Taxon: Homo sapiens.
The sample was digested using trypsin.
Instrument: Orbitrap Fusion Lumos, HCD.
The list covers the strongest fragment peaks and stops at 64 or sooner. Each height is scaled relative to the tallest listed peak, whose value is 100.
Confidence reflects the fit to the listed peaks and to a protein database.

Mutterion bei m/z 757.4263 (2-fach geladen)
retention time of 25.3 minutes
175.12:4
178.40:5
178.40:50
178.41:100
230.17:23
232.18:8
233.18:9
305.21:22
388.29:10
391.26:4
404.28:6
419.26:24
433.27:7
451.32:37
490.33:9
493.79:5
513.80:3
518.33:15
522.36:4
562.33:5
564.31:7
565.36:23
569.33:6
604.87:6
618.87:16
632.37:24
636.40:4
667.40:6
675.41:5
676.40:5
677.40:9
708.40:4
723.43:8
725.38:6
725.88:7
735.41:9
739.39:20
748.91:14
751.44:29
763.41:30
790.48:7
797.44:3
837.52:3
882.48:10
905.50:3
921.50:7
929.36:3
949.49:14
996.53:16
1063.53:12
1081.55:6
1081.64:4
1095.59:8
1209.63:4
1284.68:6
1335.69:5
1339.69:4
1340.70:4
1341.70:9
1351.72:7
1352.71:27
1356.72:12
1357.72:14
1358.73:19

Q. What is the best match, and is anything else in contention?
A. (+304.21)-NVNMWNK(+304.21) - confident, 99%

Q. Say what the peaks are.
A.
intact tag	305.21
a(1)	391.26
b(1)	419.26
y(1)	451.32
a(2)	490.33
b(2)	518.33
y(2)	565.36
b(3)	632.37
a(4)	735.41
precursor-17^2	748.91
y(3)	751.44
b(4)	763.41
y(4)	882.48
a(5)	921.50
b(5)	949.49
y(5)	996.53
b(6)	1063.53
y(6)	1095.59

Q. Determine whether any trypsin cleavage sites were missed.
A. None.

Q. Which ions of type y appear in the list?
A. y1, y2, y3, y4, y5 and y6.